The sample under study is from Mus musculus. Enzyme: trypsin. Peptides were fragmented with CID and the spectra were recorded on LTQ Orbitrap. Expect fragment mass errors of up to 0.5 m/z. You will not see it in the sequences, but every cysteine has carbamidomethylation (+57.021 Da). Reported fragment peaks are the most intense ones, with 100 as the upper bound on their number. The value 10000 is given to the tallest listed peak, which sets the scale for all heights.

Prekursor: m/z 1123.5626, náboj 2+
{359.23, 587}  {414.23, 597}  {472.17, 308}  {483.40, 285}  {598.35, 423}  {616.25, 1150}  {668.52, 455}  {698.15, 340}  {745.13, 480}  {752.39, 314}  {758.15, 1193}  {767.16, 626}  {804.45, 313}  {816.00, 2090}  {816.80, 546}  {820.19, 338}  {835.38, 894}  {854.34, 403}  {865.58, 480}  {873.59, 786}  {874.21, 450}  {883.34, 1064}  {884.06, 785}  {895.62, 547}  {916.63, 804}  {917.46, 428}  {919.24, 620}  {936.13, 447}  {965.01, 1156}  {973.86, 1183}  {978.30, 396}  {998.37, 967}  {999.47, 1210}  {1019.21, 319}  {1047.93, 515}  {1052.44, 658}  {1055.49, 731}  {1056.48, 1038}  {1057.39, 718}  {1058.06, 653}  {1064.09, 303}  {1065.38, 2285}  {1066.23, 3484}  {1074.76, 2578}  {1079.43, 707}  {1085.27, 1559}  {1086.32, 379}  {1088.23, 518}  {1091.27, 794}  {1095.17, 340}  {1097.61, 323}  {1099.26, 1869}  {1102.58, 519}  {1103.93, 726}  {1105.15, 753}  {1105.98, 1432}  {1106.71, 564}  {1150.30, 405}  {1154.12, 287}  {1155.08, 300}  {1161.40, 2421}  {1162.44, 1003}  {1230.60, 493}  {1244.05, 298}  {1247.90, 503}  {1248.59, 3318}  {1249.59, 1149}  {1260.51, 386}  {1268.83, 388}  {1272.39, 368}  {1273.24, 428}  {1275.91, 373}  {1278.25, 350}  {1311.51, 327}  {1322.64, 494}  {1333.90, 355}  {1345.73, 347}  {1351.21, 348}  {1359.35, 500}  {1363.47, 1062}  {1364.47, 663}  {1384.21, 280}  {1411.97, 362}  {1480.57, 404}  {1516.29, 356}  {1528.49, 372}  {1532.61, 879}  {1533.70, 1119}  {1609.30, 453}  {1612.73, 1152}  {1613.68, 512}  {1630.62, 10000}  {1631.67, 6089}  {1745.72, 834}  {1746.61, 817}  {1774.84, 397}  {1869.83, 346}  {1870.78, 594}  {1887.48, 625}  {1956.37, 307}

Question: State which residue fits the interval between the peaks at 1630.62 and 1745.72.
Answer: The two peaks differ by 115.10; this matches aspartate (D), residue mass 115.03.

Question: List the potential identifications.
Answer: NSVLSDPGLDSPQTS(ph)PVILAR 90%

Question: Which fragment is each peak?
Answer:
y3	359.23
b4	414.23
y4	472.17
b6-18	598.35
b6	616.25
y6	668.52
b8-18	752.39
y15(2+)	816.00
y7	835.38
b9	883.34
y18(2+) or y19-98(2+)	973.86
b10	998.37
y20(2+)	1066.23
parent-98(2+)	1074.76
b11	1085.27
b11+i	1086.32
y10	1161.40
y10+i	1162.44
y11-18	1230.60
y11	1248.59
y11+i	1249.59
y12	1363.47
y12+i	1364.47
b15-98	1480.57
y15-98	1532.61
y14	1533.70
y15-18	1612.73
y15	1630.62
y15+i	1631.67
y16	1745.72
y16+i	1746.61
b17	1774.84
b18-18	1869.83
b18-17	1870.78

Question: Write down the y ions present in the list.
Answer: y3, y4, y6, y7, y10, y11, y12, y14, y15, y16 and y20.